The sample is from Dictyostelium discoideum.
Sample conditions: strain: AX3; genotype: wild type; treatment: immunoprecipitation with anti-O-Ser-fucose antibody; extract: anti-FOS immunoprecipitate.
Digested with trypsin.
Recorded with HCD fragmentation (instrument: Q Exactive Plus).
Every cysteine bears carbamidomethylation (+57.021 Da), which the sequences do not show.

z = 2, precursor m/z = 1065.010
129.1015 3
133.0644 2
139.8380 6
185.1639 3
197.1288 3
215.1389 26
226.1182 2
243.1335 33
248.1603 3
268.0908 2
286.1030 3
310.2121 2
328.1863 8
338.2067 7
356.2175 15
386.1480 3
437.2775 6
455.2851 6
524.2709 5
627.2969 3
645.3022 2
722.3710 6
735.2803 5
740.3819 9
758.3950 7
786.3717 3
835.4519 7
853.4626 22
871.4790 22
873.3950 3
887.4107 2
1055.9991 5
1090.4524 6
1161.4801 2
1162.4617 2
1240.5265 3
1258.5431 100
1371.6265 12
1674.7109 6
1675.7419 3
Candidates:
1. EIIVDSTLPAGCSFDEFTK 0.99
Calculated monoisotopic mass: 2128.0034 Da; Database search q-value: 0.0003; Organism: Dictyostelium discoideum
Explained peaks: [(1258.5431, "y11"), (243.1335, "b2"), (215.1389, "a2"), (871.4790, "b8"), (853.4626, "b8-H2O"), (356.2175, "b3"), (1371.6265, "y12"), (740.3819, "b7-H2O"), (328.1863, "internal IVD"), (338.2067, "b3-H2O"), (758.3950, "b7"), (1674.7109, "y15"), (1090.4524, "y9"), (455.2851, "b4"), (437.2775, "b4-H2O"), (1055.9991, "parent-H2O²⁺"), (524.2709, "y4"), (248.1603, "y2"), (386.1480, "internal PAGC"), (786.3717, "y6"), (129.1015, "y1-H2O"), (1240.5265, "y11-H2O"), (873.3950, "y7"), (887.4107, "y16²⁺"), (226.1182, "internal PAG"), (1161.4801, "y10")]